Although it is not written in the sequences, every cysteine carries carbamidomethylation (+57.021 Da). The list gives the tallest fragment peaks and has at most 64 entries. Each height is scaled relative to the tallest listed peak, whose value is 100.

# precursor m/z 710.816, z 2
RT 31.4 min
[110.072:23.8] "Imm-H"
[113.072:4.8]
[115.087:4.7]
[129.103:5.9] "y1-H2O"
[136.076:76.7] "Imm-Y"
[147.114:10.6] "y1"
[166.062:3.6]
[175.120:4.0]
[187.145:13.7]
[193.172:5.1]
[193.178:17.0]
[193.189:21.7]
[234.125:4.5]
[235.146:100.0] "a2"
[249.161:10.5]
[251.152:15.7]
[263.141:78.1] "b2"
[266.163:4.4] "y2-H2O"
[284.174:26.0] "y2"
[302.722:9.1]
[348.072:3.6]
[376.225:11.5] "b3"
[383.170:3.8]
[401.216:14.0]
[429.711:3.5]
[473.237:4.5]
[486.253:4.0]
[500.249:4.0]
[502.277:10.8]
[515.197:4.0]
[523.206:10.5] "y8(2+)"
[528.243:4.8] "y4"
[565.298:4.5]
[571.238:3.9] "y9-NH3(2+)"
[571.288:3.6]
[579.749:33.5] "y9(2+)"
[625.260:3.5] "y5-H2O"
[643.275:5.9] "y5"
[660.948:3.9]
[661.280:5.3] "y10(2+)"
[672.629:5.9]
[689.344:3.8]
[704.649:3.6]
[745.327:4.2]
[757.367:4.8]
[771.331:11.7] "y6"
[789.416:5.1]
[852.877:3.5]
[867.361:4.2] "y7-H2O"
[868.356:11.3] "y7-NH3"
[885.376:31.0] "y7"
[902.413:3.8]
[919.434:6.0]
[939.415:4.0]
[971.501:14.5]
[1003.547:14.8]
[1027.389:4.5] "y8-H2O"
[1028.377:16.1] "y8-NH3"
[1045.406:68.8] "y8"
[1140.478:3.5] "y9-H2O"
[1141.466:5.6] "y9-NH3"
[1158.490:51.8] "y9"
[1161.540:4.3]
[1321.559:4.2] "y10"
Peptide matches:
- VYLCNQDEN[+0.9840]HK	confident
Modified residues: deamidation on N9 | Share of listed intensity explained: 71% | Measured neutral mass: 1419.617 Da

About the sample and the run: The sample was sourced from Homo sapiens. Recorded for this sample: material: saliva; clinical group: healthy. Proteins were subjected to digestion with trypsin. Method used for fragmentation: HCD.